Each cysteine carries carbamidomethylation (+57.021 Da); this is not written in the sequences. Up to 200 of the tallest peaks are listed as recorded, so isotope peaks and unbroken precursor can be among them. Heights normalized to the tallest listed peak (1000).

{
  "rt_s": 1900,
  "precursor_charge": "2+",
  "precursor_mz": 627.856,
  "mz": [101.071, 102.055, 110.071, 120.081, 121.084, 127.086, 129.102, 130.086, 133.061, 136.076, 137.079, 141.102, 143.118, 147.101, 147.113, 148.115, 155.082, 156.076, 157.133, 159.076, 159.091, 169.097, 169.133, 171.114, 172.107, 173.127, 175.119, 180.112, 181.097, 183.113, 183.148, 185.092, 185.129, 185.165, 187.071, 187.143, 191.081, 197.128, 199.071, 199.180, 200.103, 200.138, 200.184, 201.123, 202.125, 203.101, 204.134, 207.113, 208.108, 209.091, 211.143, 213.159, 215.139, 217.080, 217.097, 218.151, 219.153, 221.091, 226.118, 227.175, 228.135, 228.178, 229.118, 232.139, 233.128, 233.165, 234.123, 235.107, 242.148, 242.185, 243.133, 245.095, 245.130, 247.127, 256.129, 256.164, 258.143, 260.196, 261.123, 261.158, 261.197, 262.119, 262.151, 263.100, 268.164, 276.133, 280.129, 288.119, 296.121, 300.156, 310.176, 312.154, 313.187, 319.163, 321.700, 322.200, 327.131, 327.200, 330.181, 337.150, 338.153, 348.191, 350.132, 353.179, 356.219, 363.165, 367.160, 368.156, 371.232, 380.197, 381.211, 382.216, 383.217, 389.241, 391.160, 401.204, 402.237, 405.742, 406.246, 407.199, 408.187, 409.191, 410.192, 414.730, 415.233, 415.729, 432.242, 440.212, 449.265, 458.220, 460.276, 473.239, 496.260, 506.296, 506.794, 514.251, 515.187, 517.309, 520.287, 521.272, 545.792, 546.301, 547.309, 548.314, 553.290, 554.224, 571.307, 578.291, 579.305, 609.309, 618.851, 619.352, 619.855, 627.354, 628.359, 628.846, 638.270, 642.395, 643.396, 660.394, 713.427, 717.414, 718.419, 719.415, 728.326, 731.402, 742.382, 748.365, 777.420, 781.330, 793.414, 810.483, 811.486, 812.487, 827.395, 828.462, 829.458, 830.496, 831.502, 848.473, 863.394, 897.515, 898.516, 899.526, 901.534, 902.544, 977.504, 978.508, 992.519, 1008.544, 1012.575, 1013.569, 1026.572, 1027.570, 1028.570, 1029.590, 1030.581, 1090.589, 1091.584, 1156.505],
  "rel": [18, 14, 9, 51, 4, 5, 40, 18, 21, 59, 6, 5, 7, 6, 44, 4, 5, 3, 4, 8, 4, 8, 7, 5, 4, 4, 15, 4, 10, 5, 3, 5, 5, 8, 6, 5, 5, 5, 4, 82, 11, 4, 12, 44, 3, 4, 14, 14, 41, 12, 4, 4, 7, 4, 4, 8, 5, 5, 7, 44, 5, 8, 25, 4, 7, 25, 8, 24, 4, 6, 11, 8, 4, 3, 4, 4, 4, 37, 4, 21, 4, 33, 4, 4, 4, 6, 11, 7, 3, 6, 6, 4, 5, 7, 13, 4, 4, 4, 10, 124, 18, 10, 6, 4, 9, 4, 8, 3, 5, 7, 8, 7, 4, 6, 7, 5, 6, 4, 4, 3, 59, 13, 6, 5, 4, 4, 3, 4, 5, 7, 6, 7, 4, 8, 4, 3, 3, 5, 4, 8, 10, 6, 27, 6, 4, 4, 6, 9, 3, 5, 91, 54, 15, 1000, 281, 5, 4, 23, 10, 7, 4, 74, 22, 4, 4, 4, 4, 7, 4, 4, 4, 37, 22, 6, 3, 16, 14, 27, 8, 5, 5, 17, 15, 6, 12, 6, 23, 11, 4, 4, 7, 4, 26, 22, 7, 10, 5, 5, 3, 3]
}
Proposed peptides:
* QPQALGISAELK - 0.99
Modifications: none; Formula: C55H95N15O18; Calculated mass: 1253.6980 Da; Bonds covered: 10 of 11; Protein's organism: Arabidopsis thaliana; Order taken from the database: Q1-P2
Ions assigned:
| m/z | ion |
|---|---|
| 101.071 | a1 |
| 102.055 | Imm-E |
| 129.102 | y1-H2O |
| 130.086 | y1-NH3 |
| 143.118 | int(LG-CO) |
| 147.113 | y1 |
| 148.115 | y1 13C |
| 157.133 | int(AL-CO) |
| 159.076 | int(SA) |
| 171.114 | int(LG) |
| 172.107 | int(QA-CO) |
| 173.127 | int(IS-CO) |
| 183.113 | int(IS-H2O) |
| 185.129 | int(AL) |
| 200.103 | int(QA) |
| 201.123 | int(IS) |
| 202.125 | int(IS) 13C |
| 208.108 | b2-H2O |
| 209.091 | b2-NH3 |
| 215.139 | int(EL-CO) |
| 226.118 | b2 |
| 242.148 | int(ALG) |
| 242.185 | y2-H2O |
| 243.133 | int(EL) |
| 258.143 | int(GIS) |
| 260.196 | y2 |
| 261.197 | y2 13C |
| 288.119 | int(SAE) |
| 313.187 | int(QAL) |
| 337.150 | b3-NH3 |
| 338.153 | b3-NH3 13C |
| 371.232 | y3-H2O |
| 389.241 | y3 |
| 401.204 | int(ISAE) |
| 407.199 | b4-H2O |
| 408.187 | b4-NH3 |
| 409.191 | b4-NH3 13C |
| 410.192 | b4-NH3 13C2 |
| 460.276 | y4 |
| 506.296 | y10-H2O 2+ |
| 506.794 | y10-H2O 2+ 13C |
| 520.287 | b5-H2O |
| 521.272 | b5-NH3 |
| 547.309 | y5 |
| 548.314 | y5 13C |
| 578.291 | b6-NH3 |
| 618.851 | prec-H2O 2+ |
| 619.352 | prec-H2O 2+ 13C |
| 619.855 | prec-H2O 2+ 13C2 |
| 660.394 | y6 |
| 717.414 | y7 |
| 718.419 | y7 13C |
| 719.415 | y7 13C2 |
| 777.420 | b8-H2O |
| 830.496 | y8 |
| 831.502 | y8 13C |
| 901.534 | y9 |
| 902.544 | y9 13C |
| 977.504 | b10-H2O |
| 978.508 | b10-H2O 13C |
| 1012.575 | y10-NH3 |
| 1013.569 | y10-NH3 13C |
| 1029.590 | y10 |
| 1090.589 | b11-H2O |
| 1091.584 | b11-H2O 13C |

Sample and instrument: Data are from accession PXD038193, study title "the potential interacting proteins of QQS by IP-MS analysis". The sample material stems from Arabidopsis thaliana. Conditions of this sample: material: anthers; time: flower stage 12-15; genotype: QQS overexpression (35S:QQS-GFP); extract: anti-GFP immunoprecipitation. Proteins were cut into peptides with trypsin. Acquisition details: instrument LTQ, fragmentation HCD.